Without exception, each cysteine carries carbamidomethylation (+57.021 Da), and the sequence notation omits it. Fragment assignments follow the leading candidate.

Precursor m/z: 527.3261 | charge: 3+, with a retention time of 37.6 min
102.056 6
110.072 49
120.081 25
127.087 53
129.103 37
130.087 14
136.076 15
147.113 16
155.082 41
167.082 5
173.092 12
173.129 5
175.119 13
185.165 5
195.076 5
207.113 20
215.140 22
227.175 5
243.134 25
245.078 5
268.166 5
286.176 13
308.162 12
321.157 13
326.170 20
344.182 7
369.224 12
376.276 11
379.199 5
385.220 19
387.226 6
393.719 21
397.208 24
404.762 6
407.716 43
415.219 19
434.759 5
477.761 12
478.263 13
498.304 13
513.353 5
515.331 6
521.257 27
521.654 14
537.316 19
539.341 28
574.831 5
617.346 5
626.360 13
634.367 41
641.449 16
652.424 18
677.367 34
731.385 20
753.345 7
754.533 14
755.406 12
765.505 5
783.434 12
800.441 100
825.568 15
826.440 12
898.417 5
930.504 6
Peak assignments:
y1: 147.113
y4: 513.353
y5: 641.449
y6: 754.533
y7: 825.568
b3: 385.220
b4: 498.304
b5: 626.360
b6: 755.406
b7: 826.440
y1-H2O: 129.103
y1-NH3: 130.087
b2-NH3^2+: 127.087
parent-NH3^3+: 521.654
E immonium: 102.056
Rank 1: RLDIQEALKRPIK
How sure: 0.99
Other possibilities: none
Modifications: none | Chemical formula: C70H126N22O19 | Theoretical neutral mass: 1578.9570 Da | Backbone bonds with an ion: 8 of 12

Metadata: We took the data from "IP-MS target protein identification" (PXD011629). Sample conditions: material: SDS-PAGE gel band of immunoprecipitate; treatment: immunoprecipitation with monoclonal antibody; extract: antibody pull-down, in-gel digest. Digestion of the proteins employed trypsin. Spectra were acquired by HCD fragmentation.